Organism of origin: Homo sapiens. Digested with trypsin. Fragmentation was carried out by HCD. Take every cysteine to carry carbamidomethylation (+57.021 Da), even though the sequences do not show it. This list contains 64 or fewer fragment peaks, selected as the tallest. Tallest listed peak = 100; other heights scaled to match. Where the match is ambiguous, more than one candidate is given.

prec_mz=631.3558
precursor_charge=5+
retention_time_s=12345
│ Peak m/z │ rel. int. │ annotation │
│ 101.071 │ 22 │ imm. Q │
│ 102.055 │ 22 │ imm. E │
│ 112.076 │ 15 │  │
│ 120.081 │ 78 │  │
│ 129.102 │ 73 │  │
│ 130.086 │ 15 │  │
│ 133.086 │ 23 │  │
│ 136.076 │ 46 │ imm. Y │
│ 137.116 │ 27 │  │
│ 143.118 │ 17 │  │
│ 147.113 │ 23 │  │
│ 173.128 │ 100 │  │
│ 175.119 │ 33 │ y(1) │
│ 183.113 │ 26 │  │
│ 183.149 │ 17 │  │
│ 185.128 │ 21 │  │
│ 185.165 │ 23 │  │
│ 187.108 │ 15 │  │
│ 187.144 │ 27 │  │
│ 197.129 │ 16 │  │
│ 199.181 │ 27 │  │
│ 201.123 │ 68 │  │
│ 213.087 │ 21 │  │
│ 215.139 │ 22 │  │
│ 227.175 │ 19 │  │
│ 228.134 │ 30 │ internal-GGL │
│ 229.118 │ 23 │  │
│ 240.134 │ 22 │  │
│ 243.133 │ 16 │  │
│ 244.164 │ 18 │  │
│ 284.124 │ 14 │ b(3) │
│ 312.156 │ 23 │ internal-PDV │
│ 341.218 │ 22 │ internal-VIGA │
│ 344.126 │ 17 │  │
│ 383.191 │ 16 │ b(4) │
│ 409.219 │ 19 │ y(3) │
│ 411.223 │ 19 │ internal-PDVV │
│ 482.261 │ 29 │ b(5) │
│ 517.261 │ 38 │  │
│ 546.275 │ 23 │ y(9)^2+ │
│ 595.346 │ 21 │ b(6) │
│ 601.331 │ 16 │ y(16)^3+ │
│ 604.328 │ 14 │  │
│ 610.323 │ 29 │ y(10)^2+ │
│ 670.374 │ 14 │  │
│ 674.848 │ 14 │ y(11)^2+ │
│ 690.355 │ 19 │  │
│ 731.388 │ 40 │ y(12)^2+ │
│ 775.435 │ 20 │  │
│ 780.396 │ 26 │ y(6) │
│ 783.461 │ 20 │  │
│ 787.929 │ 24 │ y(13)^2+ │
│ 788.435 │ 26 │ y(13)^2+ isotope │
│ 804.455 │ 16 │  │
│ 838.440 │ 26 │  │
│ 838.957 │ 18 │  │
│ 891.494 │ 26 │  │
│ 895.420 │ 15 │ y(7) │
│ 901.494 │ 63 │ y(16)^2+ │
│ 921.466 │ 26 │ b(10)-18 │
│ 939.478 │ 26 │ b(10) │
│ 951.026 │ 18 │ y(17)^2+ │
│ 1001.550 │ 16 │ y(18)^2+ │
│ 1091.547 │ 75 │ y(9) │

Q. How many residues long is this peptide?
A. 30 residues.

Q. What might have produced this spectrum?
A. APDVVIGADTIVTVGGLILEKPVDKQDAYR - near certain, 99%

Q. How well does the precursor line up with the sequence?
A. The calculated value is m/z 631.3499, and the resulting error is +9.4 ppm.

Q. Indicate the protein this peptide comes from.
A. Probable bifunctional dTTP/UTP pyrophosphatase/methyltransferase protein (ASMTL, O95671), residues 80 to 109.

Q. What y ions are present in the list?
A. y1, y3, y6, y7, y9, y10, y11, y12, y13, y16, y17 and y18.

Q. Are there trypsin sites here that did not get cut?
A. 1, located after K25.